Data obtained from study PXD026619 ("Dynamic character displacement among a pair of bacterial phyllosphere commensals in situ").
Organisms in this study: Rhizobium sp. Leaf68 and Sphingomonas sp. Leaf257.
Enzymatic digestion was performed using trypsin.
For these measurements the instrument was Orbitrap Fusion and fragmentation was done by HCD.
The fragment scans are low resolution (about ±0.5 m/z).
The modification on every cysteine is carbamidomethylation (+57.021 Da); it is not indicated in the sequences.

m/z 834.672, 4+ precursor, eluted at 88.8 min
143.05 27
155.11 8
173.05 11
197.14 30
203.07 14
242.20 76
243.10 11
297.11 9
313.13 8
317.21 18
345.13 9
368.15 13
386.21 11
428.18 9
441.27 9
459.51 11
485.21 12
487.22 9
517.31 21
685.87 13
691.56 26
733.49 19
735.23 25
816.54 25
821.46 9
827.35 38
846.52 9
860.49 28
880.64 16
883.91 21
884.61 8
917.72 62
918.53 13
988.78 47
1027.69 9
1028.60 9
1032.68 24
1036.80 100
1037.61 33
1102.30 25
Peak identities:
mz,ion
1036.80,y19++
242.20,b3+
917.72,y8+
827.35,y22+++
860.49,y23+++
143.05,b2+
691.56,y19+++
816.54,y15++
735.23,y20+++
1102.30,y20++
517.31,y4+
883.91,y24+++
733.49,y6+
880.64,y16++
918.53,y8+ iso1
459.51,y8++
487.22,b6+
1027.69,y19-H2O++
846.52,y7+
Best match: AAVMGGVTAVFEMPNTKPNTDSAEAITDKLTR (prob. 0.90)
Bond coverage: 14 of 31
Observed mass: 3334.659 Da
Order taken from the database: M4-G6, V7-T8, F11-E12, P14-T16, P18-E24, T27-D28, K29-R32